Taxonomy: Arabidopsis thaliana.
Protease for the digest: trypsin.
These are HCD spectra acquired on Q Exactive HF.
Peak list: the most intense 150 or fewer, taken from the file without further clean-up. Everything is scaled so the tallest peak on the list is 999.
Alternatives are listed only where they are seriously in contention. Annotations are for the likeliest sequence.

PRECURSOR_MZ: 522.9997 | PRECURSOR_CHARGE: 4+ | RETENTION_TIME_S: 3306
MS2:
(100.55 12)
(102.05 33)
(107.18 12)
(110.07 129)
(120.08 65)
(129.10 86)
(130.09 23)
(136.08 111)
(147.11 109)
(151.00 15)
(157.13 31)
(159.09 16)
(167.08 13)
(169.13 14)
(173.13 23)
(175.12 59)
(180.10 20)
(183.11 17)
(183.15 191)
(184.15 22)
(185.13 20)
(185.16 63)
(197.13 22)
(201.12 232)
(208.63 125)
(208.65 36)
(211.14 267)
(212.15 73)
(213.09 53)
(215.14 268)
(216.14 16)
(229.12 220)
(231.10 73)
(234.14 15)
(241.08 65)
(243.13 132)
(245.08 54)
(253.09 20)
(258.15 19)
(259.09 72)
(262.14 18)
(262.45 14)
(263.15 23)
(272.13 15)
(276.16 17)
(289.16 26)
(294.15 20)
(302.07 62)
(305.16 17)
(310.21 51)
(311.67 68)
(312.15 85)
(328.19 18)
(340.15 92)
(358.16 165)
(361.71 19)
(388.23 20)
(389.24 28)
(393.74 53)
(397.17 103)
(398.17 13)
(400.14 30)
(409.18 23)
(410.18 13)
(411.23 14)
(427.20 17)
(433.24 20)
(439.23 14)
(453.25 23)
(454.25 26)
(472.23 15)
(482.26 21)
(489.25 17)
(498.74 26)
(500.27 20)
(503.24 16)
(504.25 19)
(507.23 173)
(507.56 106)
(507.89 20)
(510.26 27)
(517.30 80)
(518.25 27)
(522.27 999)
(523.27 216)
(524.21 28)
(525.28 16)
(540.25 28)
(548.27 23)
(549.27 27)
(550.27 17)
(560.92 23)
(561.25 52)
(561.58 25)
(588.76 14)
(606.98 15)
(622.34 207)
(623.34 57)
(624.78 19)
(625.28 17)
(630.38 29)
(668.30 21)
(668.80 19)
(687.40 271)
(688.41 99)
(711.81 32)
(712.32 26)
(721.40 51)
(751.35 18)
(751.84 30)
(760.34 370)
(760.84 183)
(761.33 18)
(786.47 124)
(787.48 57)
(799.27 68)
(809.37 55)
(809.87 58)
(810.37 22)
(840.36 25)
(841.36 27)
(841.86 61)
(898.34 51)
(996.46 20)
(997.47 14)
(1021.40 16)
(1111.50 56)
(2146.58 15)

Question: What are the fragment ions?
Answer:
- y1 +R, 175.12
- y2 +N, 289.16
- y3 +V, 388.23
- y4 +H, 525.28
- y4(2+), 263.15
- y5 +P, 622.34
- y5(2+), 311.67
- y6 +V, 721.40
- y8 +C[+57.0215]D, 996.46
- y8(2+), 498.74
- y9 +N[+0.9840], 1111.50
- y10(2+) +H, 624.78
- y11(2+) +S, 668.30
- y12(2+) +S, 711.81
- y13(2+) +P, 760.34
- y13(3+), 507.23
- y14(3+) +V, 540.25
- b2 +LE, 243.13
- b3 +D, 358.16
- b3-18, 340.15
- a2, 215.14
- internal-IVP, 310.21
- internal-DVP, 312.15
- internal-PSSH, 409.18
- internal-PSSHN[+0.9840], 524.21
- Imm-E, 102.05
- Imm-H, 110.07
- a2 13C, 216.14
- y13(3+) 13C, 507.56
- y13(3+) 13C2, 507.89
- y10(2+) 13C, 625.28
- y11(2+) 13C, 668.80
- y13(2+) 13C, 760.84
- y8 13C, 997.47

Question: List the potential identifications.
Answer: LEDIVPSSHN[+0.9840]C[+57.0215]DVPHVNR
Est. probability: 99%

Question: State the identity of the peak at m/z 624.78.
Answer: At m/z 624.78 the ion is y10(2+), which denotes the last 10 residues (HNCDVPHVNR), charge 2+.

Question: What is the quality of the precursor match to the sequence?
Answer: A theoretical m/z of 522.9996 puts the error at +0.1 ppm.

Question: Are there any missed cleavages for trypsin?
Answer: There are none.

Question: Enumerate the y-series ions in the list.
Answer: y1, y2, y3, y4, y5, y6, y8, y9, y10, y11, y12, y13 and y14.